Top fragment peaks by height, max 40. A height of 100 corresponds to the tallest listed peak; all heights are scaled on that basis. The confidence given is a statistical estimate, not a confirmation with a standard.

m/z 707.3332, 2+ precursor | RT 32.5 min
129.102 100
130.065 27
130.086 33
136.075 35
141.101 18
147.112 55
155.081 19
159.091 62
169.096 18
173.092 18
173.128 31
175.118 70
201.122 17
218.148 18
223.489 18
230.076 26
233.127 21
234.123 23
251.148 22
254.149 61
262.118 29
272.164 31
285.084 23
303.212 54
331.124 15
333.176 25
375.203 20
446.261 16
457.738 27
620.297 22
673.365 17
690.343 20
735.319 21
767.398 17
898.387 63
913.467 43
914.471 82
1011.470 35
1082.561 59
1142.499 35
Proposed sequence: ATVMLYDDSN(+0.98)KR - near certain, 98%
Modifications: deamidation on N10
Chemical formula: C59H96N16O22S
Monoisotopic mass: 1412.6606 Da
Error: -6.2 ppm
Intensity explained: 30%
Backbone bonds with an ion: 7 of 11
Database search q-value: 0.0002
Protein: Vasodilator-stimulated phosphoprotein (Vasp, P70460)
Position in protein: 11-22
Neutral mass: 1412.652 Da
Ion assignments:
175.12: y1
898.39: y7
254.15: b3-H2O
303.21: y2
136.08: Imm-Y
1011.47: y8
620.30: y5
735.32: y6
155.08: b2-H2O
173.09: b2

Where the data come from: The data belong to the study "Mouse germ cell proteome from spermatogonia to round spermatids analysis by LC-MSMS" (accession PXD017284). The sample material stems from Mus musculus. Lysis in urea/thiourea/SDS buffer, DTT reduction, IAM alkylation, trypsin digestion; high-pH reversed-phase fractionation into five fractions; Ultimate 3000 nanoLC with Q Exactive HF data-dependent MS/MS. Experimental condition: material: male germ cells; fraction: fraction 1. Enzyme: trypsin. Recorded with HCD fragmentation (instrument: Q Exactive HF).